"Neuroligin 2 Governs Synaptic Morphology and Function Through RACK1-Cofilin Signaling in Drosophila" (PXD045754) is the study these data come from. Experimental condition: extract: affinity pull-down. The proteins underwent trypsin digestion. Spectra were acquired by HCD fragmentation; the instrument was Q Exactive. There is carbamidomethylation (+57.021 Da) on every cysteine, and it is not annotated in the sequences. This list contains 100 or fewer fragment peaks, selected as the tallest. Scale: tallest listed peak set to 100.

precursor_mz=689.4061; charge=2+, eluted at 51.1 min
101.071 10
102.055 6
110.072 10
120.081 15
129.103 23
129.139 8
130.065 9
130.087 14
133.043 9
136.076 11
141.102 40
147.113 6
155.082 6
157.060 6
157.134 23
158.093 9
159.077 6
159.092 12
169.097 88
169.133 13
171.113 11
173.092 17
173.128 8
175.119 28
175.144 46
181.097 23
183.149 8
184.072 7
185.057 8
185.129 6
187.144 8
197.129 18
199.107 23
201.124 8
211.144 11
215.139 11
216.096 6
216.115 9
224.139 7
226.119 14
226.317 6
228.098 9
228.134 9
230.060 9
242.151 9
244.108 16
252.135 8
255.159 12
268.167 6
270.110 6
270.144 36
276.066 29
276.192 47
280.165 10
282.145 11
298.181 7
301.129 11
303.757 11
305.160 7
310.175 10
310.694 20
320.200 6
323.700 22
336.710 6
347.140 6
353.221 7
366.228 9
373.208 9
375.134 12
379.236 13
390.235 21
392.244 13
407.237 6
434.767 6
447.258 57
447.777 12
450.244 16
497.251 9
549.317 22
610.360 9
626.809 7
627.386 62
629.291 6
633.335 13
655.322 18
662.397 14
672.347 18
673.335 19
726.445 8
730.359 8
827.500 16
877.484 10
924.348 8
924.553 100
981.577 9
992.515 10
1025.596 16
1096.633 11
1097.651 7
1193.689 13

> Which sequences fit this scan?
AIPATPTVPILER (prob. 0.99)

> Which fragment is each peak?
175.119  y1
627.386  y5
726.445  y6
827.500  y7
924.553  y8
1025.596  y9
1096.633  y10
1193.689  y11
185.129  b2
353.221  b4
158.093  y1-NH3
610.360  y5-NH3
157.134  a2
252.135  internal-PAT-H2O
270.144  internal-PAT
102.055  Imm-E

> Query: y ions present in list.
y1, y5, y6, y7, y8, y9, y10 and y11.

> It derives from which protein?
RIC3 acetylcholine receptor chaperone, isoform C (RIC-3, Q9W2N4), residues 130 to 142 (other genes whose proteins hold it: 1).